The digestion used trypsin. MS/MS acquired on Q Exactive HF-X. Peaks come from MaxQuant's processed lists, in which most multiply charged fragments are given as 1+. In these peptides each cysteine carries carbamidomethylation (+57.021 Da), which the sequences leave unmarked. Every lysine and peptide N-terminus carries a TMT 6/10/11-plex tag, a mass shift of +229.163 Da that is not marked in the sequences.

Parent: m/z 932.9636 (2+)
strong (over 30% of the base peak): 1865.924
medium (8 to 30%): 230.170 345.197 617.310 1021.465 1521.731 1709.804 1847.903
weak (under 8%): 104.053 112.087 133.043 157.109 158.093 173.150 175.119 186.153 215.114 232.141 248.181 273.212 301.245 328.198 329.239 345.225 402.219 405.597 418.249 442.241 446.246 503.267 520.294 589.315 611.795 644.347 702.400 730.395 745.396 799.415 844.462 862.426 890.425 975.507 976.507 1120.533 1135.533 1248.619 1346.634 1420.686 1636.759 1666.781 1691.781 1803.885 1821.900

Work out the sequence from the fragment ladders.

The precursor at m/z 932.9636 with charge 2+ has a neutral mass of 1863.913 Da.

The y-ion series, read from the C-terminus, with a start of 19.018 (water plus a proton):
y1 175.119: +156.101 = R
y2 232.141: +57.022 = G
y3 345.225: +113.084 = L/I
y? 644.347: +299.122 = a gap, not read here
y? 745.396: +101.049 = T
y? 844.462: +99.066 = V
y? 975.507: +131.045 = M
y? 1135.533: +160.026 = C(+57.02)
y? 1248.619: +113.086 = L/I
Interval from the last y ion to the full peptide (MH+): 616.30 = a gap, not read here

Stepping through the b ions from the N-terminus, beginning from a proton (1.007):
b1 345.197: +344.190 = D with the terminal +229.16
b2 446.246: +101.049 = T
b3 503.267: +57.021 = G
b4 617.310: +114.043 = N
b5 730.395: +113.085 = L/I
b6 890.425: +160.030 = C(+57.02)
b7 1021.465: +131.040 = M
b8 1120.533: +99.068 = V

What the steps support is DTGNLCMVT<gap 299.122>LGR; they leave the rest open. L is written for L/I.

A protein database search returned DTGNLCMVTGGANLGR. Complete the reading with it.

299.122 = GGAN (calculated 299.123)
Calculated mass 1863.913 Da; observed 1863.913 Da.

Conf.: high, 99%
Marked peaks: 175.12 is y1, 232.14 is y2, 345.23 is y3, 644.35 is y7, 745.40 is y8, 844.46 is y9, 975.51 is y10, 1135.53 is y11, 1248.62 is y12, 345.20 is b1, 446.25 is b2, 503.27 is b3, 617.31 is b4, 730.40 is b5, 890.43 is b6, 1021.47 is b7, 1120.53 is b8, 157.11 is y1-H2O, 158.09 is y1-NH3, 215.11 is y2-NH3, 328.20 is y3-NH3, 442.24 is y4-NH3, 418.25 is a2, 589.32 is a4, 702.40 is a5, 862.43 is a6, 104.05 is imm M, 112.09 is imm R-NH3, 133.04 is imm C(cam), 230.17 is tag ion, 976.51 is y10 13C